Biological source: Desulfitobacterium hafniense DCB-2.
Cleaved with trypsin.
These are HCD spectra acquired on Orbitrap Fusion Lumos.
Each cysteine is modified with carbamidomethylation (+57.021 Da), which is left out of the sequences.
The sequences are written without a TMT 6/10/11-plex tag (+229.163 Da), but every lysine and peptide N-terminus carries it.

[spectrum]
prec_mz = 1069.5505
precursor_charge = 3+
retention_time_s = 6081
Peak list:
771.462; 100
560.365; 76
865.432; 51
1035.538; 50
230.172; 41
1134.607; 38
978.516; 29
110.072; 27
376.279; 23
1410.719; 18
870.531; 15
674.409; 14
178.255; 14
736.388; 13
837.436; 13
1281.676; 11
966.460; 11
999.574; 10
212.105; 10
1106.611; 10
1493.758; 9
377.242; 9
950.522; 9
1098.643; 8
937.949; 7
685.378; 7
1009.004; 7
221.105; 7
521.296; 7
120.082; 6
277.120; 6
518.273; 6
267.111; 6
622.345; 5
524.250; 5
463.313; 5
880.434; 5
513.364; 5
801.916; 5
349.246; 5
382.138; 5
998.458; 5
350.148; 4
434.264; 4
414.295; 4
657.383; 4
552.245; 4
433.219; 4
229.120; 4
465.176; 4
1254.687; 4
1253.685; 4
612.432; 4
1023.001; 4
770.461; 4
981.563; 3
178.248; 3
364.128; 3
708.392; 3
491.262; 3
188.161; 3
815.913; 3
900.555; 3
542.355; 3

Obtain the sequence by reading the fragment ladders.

The 3+ precursor ion, m/z 1069.5505, has neutral mass 3205.630 Da.

y series, C-terminal residue first, counted from water plus a proton (19.018):
y1 376.279: +357.261 = K(+229.16)
y2 463.313: +87.034 = S
y3 560.365: +97.052 = P
y4 674.409: +114.044 = N
y5 771.462: +97.053 = P
y6 870.531: +99.069 = V
y7 999.574: +129.043 = E
y8 1098.643: +99.069 = V
Intact peptide (MH+) less the final y ion: 2107.99 = an open gap

b ions: N-terminus first, starting mass one proton (1.007):
b1 377.242: +376.235 = F with the terminal +229.16
b2 434.264: +57.022 = G
b3 521.296: +87.032 = S
b4 622.345: +101.049 = T
b5 736.388: +114.043 = N
b6 865.432: +129.044 = E
b7 978.516: +113.084 = L/I
b8 1035.538: +57.022 = G
b9 1134.607: +99.069 = V
b10 1281.676: +147.069 = F
b11 1410.719: +129.043 = E

The complement of y 1098.643 lies 698.28 from b 1410.719: an open gap

Reading, N- to C-terminus: FGSTNELGVFE<gap 698.28>VEVPNPSK (unresolved stretches are given as masses). Mass does not tell L from I, so L stands for either.

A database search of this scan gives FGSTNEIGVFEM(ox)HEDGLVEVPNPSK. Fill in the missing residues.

M(ox)HEDGL weighs 698.269, for the gap of 698.28.
The peptide's calculated mass is 3205.601 Da.

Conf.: 99%
Assigned peaks: 110.072 imm H, 120.082 imm F, 212.105 int PN, 229.120 int VE, 230.172 intact tag, 267.111 int HE, 277.120 int FE, 349.246 a1, 364.128 int HED-H2O, 376.279 y1, 377.242 b1, 382.138 int HED, 434.264 b2, 463.313 y2, 521.296 b3, 542.355 y3-H2O, 560.365 y3, 622.345 b4, 657.383 y4-NH3, 674.409 y4, 708.392 a5, 736.388 b5, 771.462 y5, 837.436 a6, 865.432 b6, 870.531 y6, 950.522 a7, 978.516 b7, 981.563 y7-H2O, 998.458 b16++, 999.574 y7, 1035.538 b8, 1098.643 y8, 1106.611 a9, 1134.607 b9, 1253.685 a10, 1254.687 a10 isotope, 1281.676 b10, 1410.719 b11, 1493.758 b12-CH4SO